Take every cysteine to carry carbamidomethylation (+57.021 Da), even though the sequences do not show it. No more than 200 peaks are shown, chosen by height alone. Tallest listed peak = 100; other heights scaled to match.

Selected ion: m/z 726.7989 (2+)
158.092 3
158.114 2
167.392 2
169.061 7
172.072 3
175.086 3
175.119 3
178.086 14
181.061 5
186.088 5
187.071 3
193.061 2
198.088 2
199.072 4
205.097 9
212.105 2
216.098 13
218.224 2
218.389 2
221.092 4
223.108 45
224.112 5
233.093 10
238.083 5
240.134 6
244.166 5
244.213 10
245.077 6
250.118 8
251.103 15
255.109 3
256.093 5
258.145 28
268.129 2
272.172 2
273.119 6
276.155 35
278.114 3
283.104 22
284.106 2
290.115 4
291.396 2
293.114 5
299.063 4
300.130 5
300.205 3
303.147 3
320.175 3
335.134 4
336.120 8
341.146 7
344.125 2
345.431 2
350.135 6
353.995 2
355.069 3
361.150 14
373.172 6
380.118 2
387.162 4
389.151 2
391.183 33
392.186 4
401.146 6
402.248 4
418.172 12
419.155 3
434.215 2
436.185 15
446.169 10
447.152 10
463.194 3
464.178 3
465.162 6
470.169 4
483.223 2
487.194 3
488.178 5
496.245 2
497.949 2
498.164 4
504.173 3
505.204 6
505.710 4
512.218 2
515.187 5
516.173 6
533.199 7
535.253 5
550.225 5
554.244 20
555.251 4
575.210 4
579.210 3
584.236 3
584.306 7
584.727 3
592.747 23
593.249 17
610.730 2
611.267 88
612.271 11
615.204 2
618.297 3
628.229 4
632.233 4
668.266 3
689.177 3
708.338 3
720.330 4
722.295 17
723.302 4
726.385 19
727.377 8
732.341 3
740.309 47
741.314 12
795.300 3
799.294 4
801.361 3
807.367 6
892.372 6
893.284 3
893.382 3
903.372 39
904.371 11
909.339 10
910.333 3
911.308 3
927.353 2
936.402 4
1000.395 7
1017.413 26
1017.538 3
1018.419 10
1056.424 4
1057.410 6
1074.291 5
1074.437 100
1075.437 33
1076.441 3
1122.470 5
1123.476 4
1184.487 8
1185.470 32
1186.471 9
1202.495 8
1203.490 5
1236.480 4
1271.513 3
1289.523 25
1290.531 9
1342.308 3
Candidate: YSQGNYEGYDEK (confidence 99%)
Modifications: none; Calculated mass: 1451.5841 Da; Share of listed intensity explained: 70%; Source protein: Alpha-actinin (EHI_178080, C4M561); Protein positions: 106-117; Measured neutral mass: 1451.583 Da; Order not fixed by the main ion series: E11-K12
Fragment annotation:
276.155 → y2
391.183 → y3
554.244 → y4
611.267 → y5
740.309 → y6
903.372 → y7
1017.413 → y8
1074.437 → y9
1202.495 → y10
1289.523 → y11
251.103 → b2
436.185 → b4
550.225 → b5
258.145 → y2-H2O
373.172 → y3-H2O
722.295 → y6-H2O
1000.395 → y8-NH3
1056.424 → y9-H2O
1057.410 → y9-NH3
1184.487 → y10-H2O
1185.470 → y10-NH3
592.747 → y10-H2O^2
1271.513 → y11-H2O
233.093 → b2-H2O
361.150 → b3-H2O
418.172 → b4-H2O
419.155 → b4-NH3
533.199 → b5-NH3
223.108 → a2
158.092 → internal-QG-CO
169.061 → internal-EG-H2O
172.072 → internal-GN
186.088 → internal-QG
187.071 → internal-EG
198.088 → internal-SQ-H2O
216.098 → internal-SQ
221.092 → internal-GY
245.077 → internal-DE
250.118 → internal-NY-CO
255.109 → internal-SQG-H2O
273.119 → internal-SQG
278.114 → internal-NY
293.114 → internal-YE
300.130 → internal-QGN
335.134 → internal-GNY
336.120 → internal-GYD
350.135 → internal-YEG
387.162 → internal-SQGN
463.194 → internal-QGNY
464.178 → internal-GNYE
465.162 → internal-EGYD
224.112 → a2+i
392.186 → y3+i
555.251 → y4+i
593.249 → y10-H2O^2+i
612.271 → y5+i
723.302 → y6-H2O+i
741.314 → y6+i
904.371 → y7+i
1018.419 → y8+i
1075.437 → y9+i
1076.441 → y9+2i
1186.471 → y10-NH3+i
1203.490 → y10+i
1290.531 → y11+i

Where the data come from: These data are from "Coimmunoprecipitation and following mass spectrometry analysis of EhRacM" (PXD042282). Sample species: Entamoeba histolytica HM-1:IMSS. Experimental condition: strain: HM-1:IMSS; material: trophozoites; genotype: HA-EhRacM overexpression; treatment: DSP crosslinking; medium: BIS medium; extract: anti-HA co-immunoprecipitation eluate. Digestion was done with trypsin. For these measurements the instrument was Orbitrap Fusion Lumos.